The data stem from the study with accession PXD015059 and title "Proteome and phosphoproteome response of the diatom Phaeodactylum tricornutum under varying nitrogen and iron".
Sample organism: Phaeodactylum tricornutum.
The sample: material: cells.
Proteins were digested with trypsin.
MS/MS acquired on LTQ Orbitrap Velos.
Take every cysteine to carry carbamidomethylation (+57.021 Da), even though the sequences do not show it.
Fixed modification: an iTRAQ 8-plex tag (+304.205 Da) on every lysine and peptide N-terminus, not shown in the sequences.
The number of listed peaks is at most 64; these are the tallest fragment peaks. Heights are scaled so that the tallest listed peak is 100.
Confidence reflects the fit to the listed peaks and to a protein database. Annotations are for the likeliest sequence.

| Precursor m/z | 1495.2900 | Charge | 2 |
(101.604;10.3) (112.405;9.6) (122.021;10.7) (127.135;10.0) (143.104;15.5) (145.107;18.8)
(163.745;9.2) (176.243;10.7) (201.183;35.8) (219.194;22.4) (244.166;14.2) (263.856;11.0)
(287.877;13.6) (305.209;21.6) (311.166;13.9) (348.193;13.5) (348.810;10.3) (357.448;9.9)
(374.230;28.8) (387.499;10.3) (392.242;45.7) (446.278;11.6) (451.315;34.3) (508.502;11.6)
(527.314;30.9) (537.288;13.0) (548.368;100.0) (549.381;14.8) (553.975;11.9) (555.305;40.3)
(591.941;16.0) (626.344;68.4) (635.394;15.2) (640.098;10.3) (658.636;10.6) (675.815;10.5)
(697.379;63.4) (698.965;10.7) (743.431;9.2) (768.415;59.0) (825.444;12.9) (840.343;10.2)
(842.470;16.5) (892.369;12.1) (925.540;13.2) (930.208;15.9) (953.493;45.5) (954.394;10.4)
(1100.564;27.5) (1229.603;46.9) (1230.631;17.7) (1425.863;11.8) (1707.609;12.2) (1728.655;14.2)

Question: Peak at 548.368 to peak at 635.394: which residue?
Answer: The residue matching the gap of 87.026 is serine (S), residue mass 87.032.

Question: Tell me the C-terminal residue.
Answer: Lysine, written K.

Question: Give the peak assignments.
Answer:
ion	m/z
y1	451.315
y2	548.368
y3	635.394
b1	392.242
b2	555.305
b3	626.344
b4	697.379
b5	768.415
b6	825.444
b7	953.493
b8	1100.564
b9	1229.603
a2	527.314
cleaved tag	305.209

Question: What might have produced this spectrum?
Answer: SYAAAGQFELM[+15.9949]NLYQSLFSPK
ID confidence: firm, 99%